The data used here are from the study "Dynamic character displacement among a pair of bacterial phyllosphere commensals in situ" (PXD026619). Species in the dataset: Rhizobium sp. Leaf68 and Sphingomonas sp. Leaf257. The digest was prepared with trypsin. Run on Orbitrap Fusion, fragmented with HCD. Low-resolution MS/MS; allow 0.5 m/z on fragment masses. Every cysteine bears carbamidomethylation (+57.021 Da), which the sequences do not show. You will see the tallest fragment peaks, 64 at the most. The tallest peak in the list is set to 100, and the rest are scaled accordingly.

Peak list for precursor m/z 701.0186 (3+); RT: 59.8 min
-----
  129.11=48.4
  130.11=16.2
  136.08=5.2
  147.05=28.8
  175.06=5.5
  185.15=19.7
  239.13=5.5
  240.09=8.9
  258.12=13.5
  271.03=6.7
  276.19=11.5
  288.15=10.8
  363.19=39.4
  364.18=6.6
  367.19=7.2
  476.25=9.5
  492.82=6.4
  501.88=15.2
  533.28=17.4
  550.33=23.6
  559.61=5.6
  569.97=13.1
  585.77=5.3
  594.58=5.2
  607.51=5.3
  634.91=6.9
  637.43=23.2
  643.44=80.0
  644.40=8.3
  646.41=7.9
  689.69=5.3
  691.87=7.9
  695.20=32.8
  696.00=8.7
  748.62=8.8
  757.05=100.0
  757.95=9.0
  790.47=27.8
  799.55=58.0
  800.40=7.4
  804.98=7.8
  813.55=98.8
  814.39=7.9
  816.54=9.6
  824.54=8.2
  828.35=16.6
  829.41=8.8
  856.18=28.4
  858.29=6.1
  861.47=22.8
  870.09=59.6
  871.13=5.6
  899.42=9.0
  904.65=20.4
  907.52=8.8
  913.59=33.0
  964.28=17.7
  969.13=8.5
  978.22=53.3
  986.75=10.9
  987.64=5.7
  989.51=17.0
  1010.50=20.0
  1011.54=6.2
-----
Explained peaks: {"147.05": "y1", "276.19": "y2", "363.19": "y3", "476.25": "y4", "816.54": "y7", "501.88": "y9^2+", "559.61": "y10^2+", "637.43": "y11^2+", "858.29": "y14^2+", "907.52": "y15^2+", "288.15": "b2", "828.35": "b6", "585.77": "b9^2+", "643.44": "b10^2+", "757.05": "b12^2+", "813.55": "b13^2+", "870.09": "b14^2+", "913.59": "b15^2+", "978.22": "b16^2+", "129.11": "y1-H2O", "258.12": "y2-H2O", "271.03": "b2-NH3", "533.28": "b4-NH3", "904.65": "b15-H2O^2+", "969.13": "b16-H2O^2+", "550.33": "b4 or b8^2+", "136.08": "immonium Y", "364.18": "y3 isotope", "829.41": "b6 isotope"}
Likeliest peptide: MRVYYDRDADLNLISEK, probability 98%
Molecular formula: C91H145N25O30S
Precursor error: +1.4 ppm
Backbone bonds with an ion: 12 of 16
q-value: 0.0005
Order taken from the database: M1-R2, Y4-D6, L11-N12